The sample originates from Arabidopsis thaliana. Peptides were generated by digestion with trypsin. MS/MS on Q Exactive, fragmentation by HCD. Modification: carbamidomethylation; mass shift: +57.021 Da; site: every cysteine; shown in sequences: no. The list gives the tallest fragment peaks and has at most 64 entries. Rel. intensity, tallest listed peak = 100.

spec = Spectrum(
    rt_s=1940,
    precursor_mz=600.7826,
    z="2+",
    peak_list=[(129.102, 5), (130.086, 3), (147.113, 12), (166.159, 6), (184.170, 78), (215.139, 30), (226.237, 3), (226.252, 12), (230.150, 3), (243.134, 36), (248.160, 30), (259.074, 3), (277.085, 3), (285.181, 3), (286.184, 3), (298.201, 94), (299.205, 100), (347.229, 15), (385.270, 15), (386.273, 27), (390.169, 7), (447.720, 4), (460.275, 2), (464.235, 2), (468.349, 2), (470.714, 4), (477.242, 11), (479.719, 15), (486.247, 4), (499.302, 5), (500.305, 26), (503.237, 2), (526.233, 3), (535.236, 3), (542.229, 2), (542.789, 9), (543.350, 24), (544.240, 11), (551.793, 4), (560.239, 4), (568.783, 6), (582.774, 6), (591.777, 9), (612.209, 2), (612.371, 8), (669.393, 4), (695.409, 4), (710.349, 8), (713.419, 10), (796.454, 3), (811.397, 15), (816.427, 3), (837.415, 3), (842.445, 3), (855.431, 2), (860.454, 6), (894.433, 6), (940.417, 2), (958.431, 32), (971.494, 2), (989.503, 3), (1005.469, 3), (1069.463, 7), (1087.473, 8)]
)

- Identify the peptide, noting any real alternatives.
  1. IEM(+15.99)TS(+79.97)PVVTK [0.99]

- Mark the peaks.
  243.134 b(2)
958.431 y(8)
215.139 a(2)
248.160 y(2)
543.350 y(5)
811.397 y(7)
479.719 y(8)(2+)
347.229 y(3)
147.113 y(1)
544.240 y(9)(2+)
713.419 y(7)-H3PO4
591.777 parent-H2O(2+)
710.349 y(6)
1087.473 y(9)
612.371 y(6)-H3PO4
390.169 b(3)
1069.463 y(9)-H2O
860.454 y(8)-H3PO4
894.433 y(8)-CH4SO
568.783 parent-CH4SO(2+)
129.102 y(1)-H2O
551.793 parent-H3PO4(2+)
447.720 y(8)-CH4SO(2+)
470.714 y(8)-H2O(2+)
560.239 b(5)-H3PO4
535.236 y(9)-H2O(2+)
130.086 y(1)-NH3
230.150 y(2)-H2O
989.503 y(9)-H3PO4
855.431 b(8)-H3PO4
940.417 y(8)-H2O

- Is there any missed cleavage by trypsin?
  Count: 0.

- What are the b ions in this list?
  b2 and b3.